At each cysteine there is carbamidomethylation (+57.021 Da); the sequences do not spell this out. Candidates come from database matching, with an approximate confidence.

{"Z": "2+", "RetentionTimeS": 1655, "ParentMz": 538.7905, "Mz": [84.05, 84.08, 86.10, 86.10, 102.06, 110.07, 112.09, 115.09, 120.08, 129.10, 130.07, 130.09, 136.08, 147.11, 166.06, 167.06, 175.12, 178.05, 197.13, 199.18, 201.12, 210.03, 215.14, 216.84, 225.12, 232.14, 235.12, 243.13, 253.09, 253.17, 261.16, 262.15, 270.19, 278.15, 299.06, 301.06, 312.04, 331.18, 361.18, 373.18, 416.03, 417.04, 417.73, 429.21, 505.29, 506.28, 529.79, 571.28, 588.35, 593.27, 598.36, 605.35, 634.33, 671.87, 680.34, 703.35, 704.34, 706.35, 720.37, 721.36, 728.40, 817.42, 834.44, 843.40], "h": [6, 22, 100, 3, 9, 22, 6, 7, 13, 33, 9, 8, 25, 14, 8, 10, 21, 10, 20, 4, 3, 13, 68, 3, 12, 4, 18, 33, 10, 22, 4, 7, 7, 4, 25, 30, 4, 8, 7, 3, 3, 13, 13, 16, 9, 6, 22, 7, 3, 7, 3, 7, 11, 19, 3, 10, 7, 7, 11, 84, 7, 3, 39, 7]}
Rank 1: ELISERW[Oxidation]K [fairly confident]
Modifications: oxidation on W7
Theoretical neutral mass: 1075.5662 Da
Precursor error: +0.2 ppm
Bond coverage: 6 of 7
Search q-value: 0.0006
Taxon: Homo sapiens
Observed mass: 1075.566 Da
Residues whose order the peaks leave open: E1-L2
Fragment assignments: 86.10 is imm(L/I) | 721.36 is y5 | 215.14 is a2 | 834.44 is y6 | 129.10 is y1-H2O | 243.13 is b2 | 529.79 is parent-H2O²⁺ | 84.08 is imm(K-NH3) | 147.11 is y1 | 417.73 is y6²⁺ | 225.12 is b2-H2O | 634.33 is y4 | 703.35 is y5-H2O | 102.06 is a1 | 505.29 is y3 | 331.18 is y2-H2O | 130.09 is y1-NH3 | 728.40 is b6 | 704.34 is y5-NH3 | 361.18 is y5²⁺ | 112.09 is imm(R-NH3) | 84.05 is imm(E-H2O) | 201.12 is IS internal | 373.18 is SER internal | 817.42 is y6-NH3

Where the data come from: Biological source: Homo sapiens. Plasma proteomics of biologic-naive axial spondyloarthritis patients before and during treatment with the TNF inhibitor adalimumab, sampled at baseline, day 3-5, week 2 and week 14. Patients were classified as responders or non-responders by ASAS20 at week 14 to find markers of treatment effect and response. Sample conditions: material: depleted plasma; treatment: adalimumab; clinical group: axial spondyloarthritis, non-responder. The proteins underwent trypsin digestion. Instrument | Q Exactive HF.